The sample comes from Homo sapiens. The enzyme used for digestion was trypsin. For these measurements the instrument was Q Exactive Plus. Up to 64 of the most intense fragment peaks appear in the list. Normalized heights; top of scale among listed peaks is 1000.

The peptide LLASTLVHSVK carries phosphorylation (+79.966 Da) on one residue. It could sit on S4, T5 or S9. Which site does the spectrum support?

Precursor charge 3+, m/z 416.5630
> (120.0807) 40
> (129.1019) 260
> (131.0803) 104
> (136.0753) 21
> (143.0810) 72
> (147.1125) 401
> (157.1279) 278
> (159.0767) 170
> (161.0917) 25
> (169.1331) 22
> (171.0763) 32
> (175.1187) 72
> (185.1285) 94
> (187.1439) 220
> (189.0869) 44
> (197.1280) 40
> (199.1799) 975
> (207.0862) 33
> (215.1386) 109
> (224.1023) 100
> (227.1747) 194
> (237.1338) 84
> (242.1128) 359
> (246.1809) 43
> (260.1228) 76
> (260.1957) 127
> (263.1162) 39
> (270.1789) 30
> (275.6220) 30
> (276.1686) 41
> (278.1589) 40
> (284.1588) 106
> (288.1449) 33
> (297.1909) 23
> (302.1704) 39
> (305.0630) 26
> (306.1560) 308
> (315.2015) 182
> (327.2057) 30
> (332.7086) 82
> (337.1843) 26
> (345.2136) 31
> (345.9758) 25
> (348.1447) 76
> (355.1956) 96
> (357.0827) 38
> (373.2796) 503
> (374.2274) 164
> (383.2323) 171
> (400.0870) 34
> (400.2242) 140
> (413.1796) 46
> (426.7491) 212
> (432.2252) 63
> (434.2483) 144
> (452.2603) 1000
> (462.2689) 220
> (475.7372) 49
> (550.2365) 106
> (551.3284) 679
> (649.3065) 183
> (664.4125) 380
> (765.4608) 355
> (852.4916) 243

On the basis of y3 at 413.1796, y4 at 550.2365 and y5 at 649.3065, the site that fits is S9, not T5. The ions y7(2+) at 432.2252, y4 at 550.2365 and y5 at 649.3065 fit S9 and not S4. So it is S9: LLASTLVHS(ph)VK.

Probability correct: 0.99
Peak assignments:
129.1019  y1-H2O
131.0803  AS-CO internal
147.1125  y1
159.0767  AS internal
161.0917  ST-CO internal
171.0763  ST-H2O internal
185.1285  LA internal
187.1439  TL-CO internal
189.0869  ST internal
197.1280  TL-H2O internal
199.1799  a2
215.1386  TL internal
227.1747  b2
237.1338  VH internal
242.1128  AST-H2O internal
246.1809  y2
260.1228  AST internal
275.6220  y4(2+)
276.1686  y5-H3PO4(2+)
284.1588  STL-H2O internal
302.1704  STL internal
305.0630  HS(ph) internal
315.2015  y3-H3PO4
332.7086  y6-H3PO4(2+)
383.2323  y7-H3PO4(2+)
413.1796  y3
426.7491  y8-H3PO4(2+)
432.2252  y7(2+)
452.2603  y4-H3PO4
462.2689  y9-H3PO4(2+)
475.7372  y8(2+)
550.2365  y4
551.3284  y5-H3PO4
649.3065  y5
664.4125  y6-H3PO4
765.4608  y7-H3PO4
852.4916  y8-H3PO4